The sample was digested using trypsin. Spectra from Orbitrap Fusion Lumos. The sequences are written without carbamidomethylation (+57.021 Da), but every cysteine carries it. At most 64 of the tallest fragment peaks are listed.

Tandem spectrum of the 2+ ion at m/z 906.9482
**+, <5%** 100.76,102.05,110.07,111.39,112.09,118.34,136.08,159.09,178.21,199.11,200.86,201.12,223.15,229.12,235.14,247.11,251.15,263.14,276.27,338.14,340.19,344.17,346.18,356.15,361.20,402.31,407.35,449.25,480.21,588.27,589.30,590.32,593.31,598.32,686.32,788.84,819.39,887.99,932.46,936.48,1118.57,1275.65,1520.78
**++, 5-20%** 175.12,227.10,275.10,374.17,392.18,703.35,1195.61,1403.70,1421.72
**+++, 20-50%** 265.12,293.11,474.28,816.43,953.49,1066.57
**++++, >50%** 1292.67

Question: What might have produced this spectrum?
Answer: EYVEPELHINDLWR
P(correct): 99%

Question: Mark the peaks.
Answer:
mz,ion
102.05,a1
110.07,H immonium
112.09,R-NH3 immonium
136.08,Y immonium
159.09,W immonium
175.12,y1
199.11,internal-EP-CO
201.12,internal-VE-CO
223.15,internal-LH-CO
227.10,internal-EP
229.12,internal-VE
235.14,internal-YV-CO
251.15,internal-LH
263.14,internal-YV
265.12,a2
275.10,b2-H2O
293.11,b2
338.14,internal-EPE-H2O
340.19,internal-PEL
344.17,y2-NH3
356.15,internal-EPE
361.20,y2
374.17,b3-H2O
392.18,b3
474.28,y3
589.30,y4
598.32,y9(2+)
686.32,y5-NH3
703.35,y5
816.43,y6
936.48,y7-NH3
953.49,y7
1066.57,y8
1195.61,y9
1275.65,y10-NH3
1292.67,y10
1403.70,y11-H2O
1421.72,y11
1520.78,y12

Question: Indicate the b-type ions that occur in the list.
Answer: b2 and b3.

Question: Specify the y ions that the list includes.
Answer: y1, y2, y3, y4, y5, y6, y7, y8, y9, y10, y11 and y12.

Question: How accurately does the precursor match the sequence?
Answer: Using the theoretical m/z of 906.9494, one obtains an error of -1.3 ppm.

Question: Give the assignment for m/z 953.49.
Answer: m/z 953.49 is due to y7, that is, the last 7 residues (HINDLWR), charge 1+.